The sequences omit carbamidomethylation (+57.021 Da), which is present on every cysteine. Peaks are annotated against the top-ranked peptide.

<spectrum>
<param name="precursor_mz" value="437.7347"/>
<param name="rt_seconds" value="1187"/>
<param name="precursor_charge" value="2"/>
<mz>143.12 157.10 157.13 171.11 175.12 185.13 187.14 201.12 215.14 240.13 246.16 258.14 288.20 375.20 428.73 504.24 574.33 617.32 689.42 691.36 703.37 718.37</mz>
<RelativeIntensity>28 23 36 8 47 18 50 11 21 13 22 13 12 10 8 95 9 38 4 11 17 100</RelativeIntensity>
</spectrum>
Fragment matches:
ion	m/z
b(2)	157.10
y(1)	175.12
internal TI-CO	187.14
internal VT	201.12
internal TI	215.14
b(3)-H2O	240.13
y(2)	246.16
b(3)	258.14
y(3)	375.20
precursor-H2O 2+	428.73
y(4)	504.24
y(5)	617.32
y(6)	718.37
ID: GVTIEQ[Deamidated]AR
Assignment confidence: strong, 95%
Modified residues: deamidation on Q6
Elemental formula: C36H63N11O14
Mass error: -0.9 ppm
Explained intensity: 76%
Cleavages seen: 6 of 7
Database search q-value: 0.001

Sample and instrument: For digestion, trypsin was used. Spectrometer: Q Exactive HF.